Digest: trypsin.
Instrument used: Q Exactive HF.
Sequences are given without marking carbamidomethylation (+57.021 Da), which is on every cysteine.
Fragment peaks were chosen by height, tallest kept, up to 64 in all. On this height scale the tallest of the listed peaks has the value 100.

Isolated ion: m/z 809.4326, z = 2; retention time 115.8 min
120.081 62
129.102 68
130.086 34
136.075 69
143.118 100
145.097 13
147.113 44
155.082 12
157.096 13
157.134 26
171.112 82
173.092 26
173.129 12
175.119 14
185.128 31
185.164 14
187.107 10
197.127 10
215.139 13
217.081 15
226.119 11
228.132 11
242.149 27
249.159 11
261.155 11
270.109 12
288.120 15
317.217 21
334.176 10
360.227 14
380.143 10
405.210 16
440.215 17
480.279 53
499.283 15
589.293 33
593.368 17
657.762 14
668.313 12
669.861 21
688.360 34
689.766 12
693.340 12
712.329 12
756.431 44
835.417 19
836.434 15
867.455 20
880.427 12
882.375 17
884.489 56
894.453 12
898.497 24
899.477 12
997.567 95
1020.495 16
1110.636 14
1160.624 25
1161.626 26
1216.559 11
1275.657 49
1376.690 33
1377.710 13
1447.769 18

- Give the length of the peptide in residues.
  A total of 14 residues.

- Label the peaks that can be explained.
  147.113 = y1 +K; 317.217 = y3 +GL; 480.279 = y4 +Y; 593.368 = y5 +L; 756.431 = y6 +Y; 884.489 = y7 +Q; 997.567 = y8 +I; 499.283 = y8^2+; 1160.624 = y9 +Y; 1275.657 = y10 +D; 1376.690 = y11 +T; 1447.769 = y12 +A; 171.112 = b2 +GI; 242.149 = b3 +A; 129.102 = y1-18; 130.086 = y1-17; 867.455 = y7-17; 440.215 = b5-18; 143.118 = a2; 145.097 = internal AT-28; 155.082 = internal AT-18; 157.134 = internal IA-28; 173.092 = internal AT; 185.128 = internal IA; 217.081 = internal TD; 270.109 = internal ATD-18; 288.120 = internal ATD; 334.176 = internal LYG; 380.143 = internal TDY; 405.210 = internal YIQ; 136.075 = immonium Y; 1161.626 = y9 iso1

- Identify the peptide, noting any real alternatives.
  GIATDYIQYLYGLK - confident, 99%

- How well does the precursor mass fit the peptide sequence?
  With a calculated m/z of 809.4298, the error comes to +3.5 ppm.

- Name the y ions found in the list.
  y1, y3, y4, y5, y6, y7, y8, y9, y10, y11 and y12.

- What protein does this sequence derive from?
  Damage-inducible protein DinB (BATR1942_03055, A0ABM5LUS4), residues 152 to 165.